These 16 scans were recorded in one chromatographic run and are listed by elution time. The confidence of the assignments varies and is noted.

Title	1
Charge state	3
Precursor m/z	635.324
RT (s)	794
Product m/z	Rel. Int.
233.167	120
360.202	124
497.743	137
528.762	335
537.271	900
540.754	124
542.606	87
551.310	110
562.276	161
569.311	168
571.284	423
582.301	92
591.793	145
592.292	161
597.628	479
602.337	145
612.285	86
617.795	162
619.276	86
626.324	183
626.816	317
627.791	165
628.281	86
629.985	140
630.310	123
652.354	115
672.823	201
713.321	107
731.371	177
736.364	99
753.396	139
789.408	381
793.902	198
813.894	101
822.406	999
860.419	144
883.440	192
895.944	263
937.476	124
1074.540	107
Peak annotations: 233.167 [a2], 360.202 [y3], 597.628 [y17^3+], 602.337 [y5], 672.823 [y12^2+], 731.371 [y6], 753.396 [b8-H2O], 793.902 [y15^2+], 813.894 [y16-NH3^2+], 822.406 [y16^2+], 860.419 [y7], 895.944 [y17^2+]
Candidate sequences: {"LFGGGKPNATTEENKANR": "90%"}
PTMs: none; Formula: C80H130N26O28; Calculated monoisotopic mass: 1902.9548 Da; Bonds covered: 8 of 17; Observed mass: 1902.950 Da

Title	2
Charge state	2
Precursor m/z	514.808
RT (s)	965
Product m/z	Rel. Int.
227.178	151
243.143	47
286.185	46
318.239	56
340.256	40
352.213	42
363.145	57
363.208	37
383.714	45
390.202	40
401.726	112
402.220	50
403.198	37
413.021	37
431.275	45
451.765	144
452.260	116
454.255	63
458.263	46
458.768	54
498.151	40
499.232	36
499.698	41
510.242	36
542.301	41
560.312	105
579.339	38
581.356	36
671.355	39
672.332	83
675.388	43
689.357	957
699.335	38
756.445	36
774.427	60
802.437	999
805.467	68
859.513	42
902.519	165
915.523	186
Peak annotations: 227.178 [b2], 286.185 [y2-NH3], 340.256 [b3], 401.726 [y6^2+], 431.275 [y3], 458.263 [y7^2+], 458.768 [y7^2+ isotope], 542.301 [y4-H2O], 560.312 [y4], 671.355 [y5-H2O], 672.332 [y5-NH3], 689.357 [y5], 802.437 [y6], 915.523 [y7]
Candidate sequences: {"LLLEEQKR": "99%"}
PTMs: none; Formula: C45H81N13O14; Calculated monoisotopic mass: 1027.6026 Da; Bonds covered: 5 of 7; Observed mass: 1027.601 Da

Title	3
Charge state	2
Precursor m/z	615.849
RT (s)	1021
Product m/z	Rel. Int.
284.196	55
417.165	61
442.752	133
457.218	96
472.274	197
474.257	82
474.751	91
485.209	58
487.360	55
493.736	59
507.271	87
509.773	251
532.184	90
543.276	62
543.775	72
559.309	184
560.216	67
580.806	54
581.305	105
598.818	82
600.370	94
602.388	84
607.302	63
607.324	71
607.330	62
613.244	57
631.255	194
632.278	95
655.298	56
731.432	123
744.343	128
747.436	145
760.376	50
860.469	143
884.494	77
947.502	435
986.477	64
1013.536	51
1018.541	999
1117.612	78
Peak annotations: 284.196 [b3], 417.165 [internal ASEE], 474.257 [y8^2+], 487.360 [y4], 509.773 [y9^2+], 559.309 [y10^2+], 602.388 [y5], 607.330 [precursor-NH3^2+], 731.432 [y6], 744.343 [b7], 860.469 [y7], 947.502 [y8], 1018.541 [y9], 1117.612 [y10]
Candidate sequences: {"LVASEEDVIKK": "99%"}
PTMs: none; Formula: C54H95N13O19; Calculated monoisotopic mass: 1229.6867 Da; Bonds covered: 7 of 10; Observed mass: 1229.683 Da
Likely interfering peptide: AFEHFKPEVK/2 at m/z 616.32, with 472.274 [y4], 600.370 [y5], 632.278 [b5], 747.436 [y6], 760.376 [b6], 884.494 [y7], 986.477 [b8], 1013.536 [y8]

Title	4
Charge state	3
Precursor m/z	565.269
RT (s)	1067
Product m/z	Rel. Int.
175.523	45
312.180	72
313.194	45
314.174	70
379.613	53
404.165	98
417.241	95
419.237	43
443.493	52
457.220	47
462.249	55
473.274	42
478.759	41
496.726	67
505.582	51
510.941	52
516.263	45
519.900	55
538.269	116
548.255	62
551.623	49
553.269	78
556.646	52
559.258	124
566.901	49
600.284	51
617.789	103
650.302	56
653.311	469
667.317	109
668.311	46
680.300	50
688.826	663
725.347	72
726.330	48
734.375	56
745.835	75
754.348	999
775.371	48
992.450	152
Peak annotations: 312.180 [y2], 496.726 [y8^2+], 538.269 [y4], 553.269 [y9^2+], 559.258 [precursor-H2O^3+], 617.789 [y10^2+], 653.311 [y11^2+], 667.317 [y5], 688.826 [y12^2+], 745.835 [y13-NH3^2+], 754.348 [y13^2+], 992.450 [y8]
Candidate sequences: {"SVMAAEISTHEPEHR": "99%"}
PTMs: none; Formula: C70H112N22O25S; Calculated monoisotopic mass: 1692.7890 Da; Bonds covered: 9 of 14; Observed mass: 1692.785 Da

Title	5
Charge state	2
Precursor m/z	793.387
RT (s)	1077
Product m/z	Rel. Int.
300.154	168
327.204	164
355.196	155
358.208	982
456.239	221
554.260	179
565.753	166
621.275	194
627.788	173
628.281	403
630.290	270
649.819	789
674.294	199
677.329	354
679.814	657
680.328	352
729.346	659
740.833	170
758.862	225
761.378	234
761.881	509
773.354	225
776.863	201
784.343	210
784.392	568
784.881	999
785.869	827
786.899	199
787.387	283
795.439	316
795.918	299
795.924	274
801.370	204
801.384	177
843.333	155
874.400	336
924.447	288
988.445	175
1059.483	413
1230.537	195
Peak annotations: 300.154 [internal VEA], 327.204 [b3], 456.239 [b4], 565.753 [y10^2+], 621.275 [y11-H2O^2+], 630.290 [y11^2+], 674.294 [y5], 679.814 [y12^2+], 761.378 [precursor-CH4SO^2+], 773.354 [y6], 784.392 [precursor-H2O^2+], 784.881 [precursor-NH3^2+], 874.400 [y7], 924.447 [y8-CH4SO], 988.445 [y8], 1059.483 [y9]
Candidate sequences: {"NIVEAANTVM[Oxidation]EHNK": "99%"}
PTMs: oxidation on M10; Formula: C65H108N20O24S; Calculated monoisotopic mass: 1584.7566 Da; Bonds covered: 8 of 13; Observed mass: 1584.759 Da

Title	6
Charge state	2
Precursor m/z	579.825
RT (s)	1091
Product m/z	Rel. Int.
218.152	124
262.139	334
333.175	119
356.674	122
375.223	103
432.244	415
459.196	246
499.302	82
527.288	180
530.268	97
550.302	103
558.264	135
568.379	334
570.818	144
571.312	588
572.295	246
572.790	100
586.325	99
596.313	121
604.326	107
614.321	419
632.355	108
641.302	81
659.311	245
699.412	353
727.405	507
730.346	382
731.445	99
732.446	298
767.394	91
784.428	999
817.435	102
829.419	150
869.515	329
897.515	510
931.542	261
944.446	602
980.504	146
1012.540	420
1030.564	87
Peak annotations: 262.139 [y2], 375.223 [y3], 432.244 [y4], 527.288 [b4], 570.818 [precursor-H2O^2+], 571.312 [precursor-NH3^2+], 586.325 [a5], 596.313 [b5-H2O], 614.321 [b5], 632.355 [y6], 699.412 [a6], 727.405 [b6], 767.394 [b7-NH3], 784.428 [b7], 869.515 [a8], 897.515 [b8], 1012.540 [b9]
Candidate sequences: {"RQLESLGLDK": "50%", "RQLESIGLDK": "50%"}
These differ only by I and L, which have the same mass.
Observed mass: 1157.635 Da

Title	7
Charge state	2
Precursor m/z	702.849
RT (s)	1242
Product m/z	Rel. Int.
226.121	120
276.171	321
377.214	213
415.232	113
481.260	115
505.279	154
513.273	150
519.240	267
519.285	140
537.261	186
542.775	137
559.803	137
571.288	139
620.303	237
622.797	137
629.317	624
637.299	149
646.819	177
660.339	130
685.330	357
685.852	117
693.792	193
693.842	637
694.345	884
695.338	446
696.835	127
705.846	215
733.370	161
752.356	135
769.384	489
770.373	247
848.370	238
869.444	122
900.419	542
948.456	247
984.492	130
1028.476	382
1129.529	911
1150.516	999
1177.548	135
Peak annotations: 276.171 [b2], 377.214 [b3], 505.279 [b5], 519.285 [y5], 620.303 [y12-H2O^2+], 629.317 [y12^2+], 693.842 [precursor-H2O^2+], 694.345 [precursor-NH3^2+], 752.356 [y7-NH3], 769.384 [y7], 900.419 [y8], 1028.476 [y10], 1129.529 [y11]
Candidate sequences: {"FKTGAMSYGSISR": "99%"}
PTMs: none; Formula: C61H97N17O19S; Calculated monoisotopic mass: 1403.6867 Da; Bonds covered: 6 of 12; Observed mass: 1403.683 Da

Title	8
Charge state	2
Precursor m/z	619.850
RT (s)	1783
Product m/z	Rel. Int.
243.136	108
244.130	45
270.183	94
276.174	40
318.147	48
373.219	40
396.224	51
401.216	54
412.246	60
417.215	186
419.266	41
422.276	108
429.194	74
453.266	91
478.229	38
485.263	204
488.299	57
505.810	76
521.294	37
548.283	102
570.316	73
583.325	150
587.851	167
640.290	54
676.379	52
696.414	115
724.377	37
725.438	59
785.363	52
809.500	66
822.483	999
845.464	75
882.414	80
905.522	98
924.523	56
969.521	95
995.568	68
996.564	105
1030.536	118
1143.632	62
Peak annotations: 270.183 [b3], 318.147 [internal GIM[Oxidation]], 401.216 [internal PGFV], 417.215 [b4], 422.276 [y3], 453.266 [y8-CH4SO^2+], 485.263 [y8^2+], 548.283 [internal PGFVF], 570.316 [y10^2+], 587.851 [precursor-CH4SO^2+], 676.379 [internal PGFVFK], 725.438 [y6], 822.483 [y7], 905.522 [y8-CH4SO], 969.521 [y8]
Candidate sequences: {"VGIM[Oxidation]PGFVFKK": "99%"}
PTMs: oxidation on M4; Formula: C60H95N13O13S; Calculated monoisotopic mass: 1237.6893 Da; Bonds covered: 5 of 10; Observed mass: 1237.685 Da

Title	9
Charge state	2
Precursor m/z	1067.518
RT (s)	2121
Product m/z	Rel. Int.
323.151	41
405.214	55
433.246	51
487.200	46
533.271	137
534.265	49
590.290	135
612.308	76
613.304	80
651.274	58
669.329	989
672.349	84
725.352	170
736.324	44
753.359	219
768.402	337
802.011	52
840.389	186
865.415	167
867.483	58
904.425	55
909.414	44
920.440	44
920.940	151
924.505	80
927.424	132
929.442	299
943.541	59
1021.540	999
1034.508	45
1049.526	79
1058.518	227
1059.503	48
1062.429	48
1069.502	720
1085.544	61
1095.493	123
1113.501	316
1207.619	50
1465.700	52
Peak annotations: 405.214 [b3], 533.271 [b4], 590.290 [b5], 612.308 [y6], 669.329 [y7], 736.324 [b6-NH3], 753.359 [b6], 768.402 [y8], 840.389 [b7], 865.415 [y17^2+], 909.414 [b8-H2O], 920.440 [y18-H2O^2+], 920.940 [y18-NH3^2+], 927.424 [b8], 929.442 [y18^2+], 1021.540 [y11], 1058.518 [precursor-H2O^2+], 1095.493 [b9-H2O], 1113.501 [b9], 1207.619 [y12], 1465.700 [b13]
Candidate sequences: {"YIQQGYSSWPGVVGPGPADR": "99%"}
PTMs: none; Formula: C97H140N26O29; Calculated monoisotopic mass: 2133.0280 Da; Bonds covered: 11 of 19; Observed mass: 2133.021 Da

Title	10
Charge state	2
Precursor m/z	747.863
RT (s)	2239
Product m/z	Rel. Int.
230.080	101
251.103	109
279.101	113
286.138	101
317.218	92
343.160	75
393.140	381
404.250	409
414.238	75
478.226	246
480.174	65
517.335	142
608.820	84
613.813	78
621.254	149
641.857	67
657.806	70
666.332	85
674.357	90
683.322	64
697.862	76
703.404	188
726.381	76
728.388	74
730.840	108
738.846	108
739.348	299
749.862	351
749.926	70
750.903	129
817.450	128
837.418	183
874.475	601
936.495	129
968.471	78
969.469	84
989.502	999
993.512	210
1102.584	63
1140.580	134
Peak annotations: 251.103 [a2], 279.101 [b2], 286.138 [internal LDG], 317.218 [y3], 343.160 [internal DNL], 393.140 [b3], 404.250 [y4], 517.335 [y5], 608.820 [y11^2+], 621.254 [b5], 666.332 [y12^2+], 703.404 [y6], 739.348 [precursor-NH3^2+], 817.450 [y7], 874.475 [y8], 989.502 [y9], 1102.584 [y10]
Candidate sequences: {"YDNLDGNWISGIK": "99%"}
PTMs: none; Formula: C67H99N17O22; Calculated monoisotopic mass: 1493.7151 Da; Bonds covered: 10 of 12; Observed mass: 1493.711 Da

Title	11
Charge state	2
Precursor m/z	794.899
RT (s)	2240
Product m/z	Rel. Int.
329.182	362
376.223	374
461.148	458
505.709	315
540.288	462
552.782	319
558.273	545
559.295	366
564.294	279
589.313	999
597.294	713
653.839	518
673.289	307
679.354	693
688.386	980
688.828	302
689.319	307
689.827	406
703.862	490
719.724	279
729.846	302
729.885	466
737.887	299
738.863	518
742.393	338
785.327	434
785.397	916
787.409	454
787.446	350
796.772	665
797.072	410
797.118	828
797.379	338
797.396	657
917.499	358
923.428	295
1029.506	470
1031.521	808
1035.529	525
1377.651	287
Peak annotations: 461.148 [internal DTED], 558.273 [b5], 589.313 [y5], 673.289 [b6], 688.386 [y6], 688.828 [y12^2+], 729.846 [y13-NH3^2+], 787.446 [y7], 1031.521 [y9]
Candidate sequences: {"IVDTEDEVVDVLDK": "90%"}
PTMs: none; Formula: C68H113N15O28; Calculated monoisotopic mass: 1587.7879 Da; Bonds covered: 6 of 13; Observed mass: 1587.783 Da

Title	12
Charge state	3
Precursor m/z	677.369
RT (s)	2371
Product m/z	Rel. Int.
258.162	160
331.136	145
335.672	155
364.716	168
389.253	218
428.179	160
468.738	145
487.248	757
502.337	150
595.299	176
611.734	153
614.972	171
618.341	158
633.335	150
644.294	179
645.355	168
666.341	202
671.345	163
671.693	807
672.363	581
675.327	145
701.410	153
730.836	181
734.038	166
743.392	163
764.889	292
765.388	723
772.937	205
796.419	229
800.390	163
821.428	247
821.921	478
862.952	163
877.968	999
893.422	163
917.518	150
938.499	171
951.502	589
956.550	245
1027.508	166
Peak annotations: 258.162 [b2-H2O], 364.716 [y6^2+], 389.253 [b3], 487.248 [y4], 502.337 [b4], 595.299 [b9^2+], 671.693 [precursor-NH3^3+], 743.392 [b6-NH3], 764.889 [y12^2+], 821.428 [y13^2+], 877.968 [b14^2+], 951.502 [y15^2+]
Candidate sequences: {"KFILEEWENLKIPNEK": "90%"}
PTMs: none; Formula: C95H148N22O27; Calculated monoisotopic mass: 2029.0884 Da; Bonds covered: 7 of 15; Observed mass: 2029.085 Da

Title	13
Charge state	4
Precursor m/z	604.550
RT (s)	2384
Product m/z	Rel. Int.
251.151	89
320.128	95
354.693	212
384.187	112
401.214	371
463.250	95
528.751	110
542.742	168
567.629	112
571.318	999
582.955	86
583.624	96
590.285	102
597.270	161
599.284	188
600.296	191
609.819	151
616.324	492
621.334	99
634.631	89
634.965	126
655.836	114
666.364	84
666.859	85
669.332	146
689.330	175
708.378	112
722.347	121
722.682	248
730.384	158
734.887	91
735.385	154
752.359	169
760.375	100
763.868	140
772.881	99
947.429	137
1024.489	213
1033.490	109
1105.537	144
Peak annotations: 251.151 [b2], 354.693 [y6^2+], 384.187 [y3-NH3], 401.214 [y3], 542.742 [b9^2+], 571.318 [y5], 582.955 [y14^3+], 590.285 [b10-H2O^2+], 599.284 [b10^2+], 600.296 [precursor-NH3^4+], 609.819 [y10^2+], 634.631 [b16^3+], 634.965 [b16^3+ isotope], 655.836 [b11^2+], 666.364 [y11^2+], 666.859 [y11^2+ isotope], 669.332 [b6], 689.330 [y17^3+], 708.378 [y6], 722.347 [y18^3+], 722.682 [y18^3+ isotope], 734.887 [y12^2+], 735.385 [y12^2+ isotope], 763.868 [b13-H2O^2+], 772.881 [b13^2+], 947.429 [b8], 1024.489 [y17-H2O^2+], 1033.490 [y17^2+], 1105.537 [y9]
Candidate sequences: {"HLVGFDYDHLLFSYHGIPER": "99%"}
PTMs: none; Formula: C114H159N29O30; Calculated monoisotopic mass: 2414.1808 Da; Bonds covered: 12 of 19; Observed mass: 2414.171 Da

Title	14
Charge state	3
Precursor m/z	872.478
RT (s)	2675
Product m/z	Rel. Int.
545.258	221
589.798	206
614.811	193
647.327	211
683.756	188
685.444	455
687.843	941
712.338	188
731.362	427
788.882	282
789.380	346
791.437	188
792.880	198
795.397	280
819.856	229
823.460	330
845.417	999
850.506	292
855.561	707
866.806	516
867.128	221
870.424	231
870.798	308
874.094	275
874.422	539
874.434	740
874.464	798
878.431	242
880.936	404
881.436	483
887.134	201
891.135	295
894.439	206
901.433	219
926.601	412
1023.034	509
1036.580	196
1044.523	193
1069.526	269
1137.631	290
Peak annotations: 687.843 [b12^2+], 731.362 [b13^2+], 788.882 [b14^2+], 789.380 [b14^2+ isotope], 823.460 [y23^3+], 845.417 [b15^2+], 855.561 [y8], 866.806 [precursor-NH3^3+], 880.936 [b16^2+], 881.436 [b16^2+ isotope], 926.601 [y9]
Candidate sequences: {"FPVSNEKDLTDKSDIAGILAQLLK": "60%", "other": "40%"}
Observed mass: 2614.412 Da

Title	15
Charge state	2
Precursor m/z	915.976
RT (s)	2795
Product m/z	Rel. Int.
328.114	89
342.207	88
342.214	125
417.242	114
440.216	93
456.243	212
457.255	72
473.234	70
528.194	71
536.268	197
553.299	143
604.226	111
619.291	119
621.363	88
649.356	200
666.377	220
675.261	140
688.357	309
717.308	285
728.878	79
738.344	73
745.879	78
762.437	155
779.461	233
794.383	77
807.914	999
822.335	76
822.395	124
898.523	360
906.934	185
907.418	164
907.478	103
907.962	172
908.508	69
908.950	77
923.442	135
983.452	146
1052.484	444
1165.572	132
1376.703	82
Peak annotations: 342.207 [b3], 417.242 [y3], 456.243 [b4], 536.268 [b5-NH3], 553.299 [b5], 649.356 [b6-NH3], 666.377 [b6], 688.357 [y11^2+], 762.437 [b7-NH3], 779.461 [b7], 794.383 [y13-NH3^2+], 822.395 [y6], 907.478 [precursor-NH3^2+], 908.508 [b8], 923.442 [y7], 1052.484 [y8], 1165.572 [y9]
Candidate sequences: {"LLDNPLIETFEELER": "99%"}
PTMs: none; Formula: C82H131N19O28; Calculated monoisotopic mass: 1829.9411 Da; Bonds covered: 8 of 14; Observed mass: 1829.937 Da

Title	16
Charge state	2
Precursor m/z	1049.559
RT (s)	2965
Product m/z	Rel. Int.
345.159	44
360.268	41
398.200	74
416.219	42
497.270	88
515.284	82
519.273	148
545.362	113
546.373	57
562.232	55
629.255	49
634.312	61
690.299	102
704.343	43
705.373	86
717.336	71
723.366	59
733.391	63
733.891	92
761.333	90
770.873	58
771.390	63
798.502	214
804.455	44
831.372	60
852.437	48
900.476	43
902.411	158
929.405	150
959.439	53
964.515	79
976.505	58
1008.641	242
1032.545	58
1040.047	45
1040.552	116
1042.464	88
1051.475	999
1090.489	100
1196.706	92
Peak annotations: 398.200 [b5-H2O], 416.219 [b5], 497.270 [b6-H2O], 515.284 [b6], 545.362 [y5], 717.336 [b8], 798.502 [y8], 831.372 [b9], 902.411 [b10], 959.439 [b11], 964.515 [y20^2+], 1008.641 [y10], 1040.552 [precursor-H2O^2+], 1090.489 [b12], 1196.706 [y12]
Candidate sequences: {"AVSGTVSDNAGMPLPGVSVLVK": "90%"}
PTMs: none; Formula: C91H156N24O30S; Calculated monoisotopic mass: 2097.1140 Da; Bonds covered: 10 of 21; Observed mass: 2097.103 Da

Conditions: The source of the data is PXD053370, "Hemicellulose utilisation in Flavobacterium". Organism: Flavobacterium sp. F52. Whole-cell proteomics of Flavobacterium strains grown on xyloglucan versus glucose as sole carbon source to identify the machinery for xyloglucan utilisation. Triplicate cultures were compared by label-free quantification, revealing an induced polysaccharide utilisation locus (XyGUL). Sample conditions: strain: DSM2064 (UW101); material: whole cells; medium: minimal A medium with glucose. Proteolytic enzyme: trypsin. Acquisition instrument: Orbitrap Fusion.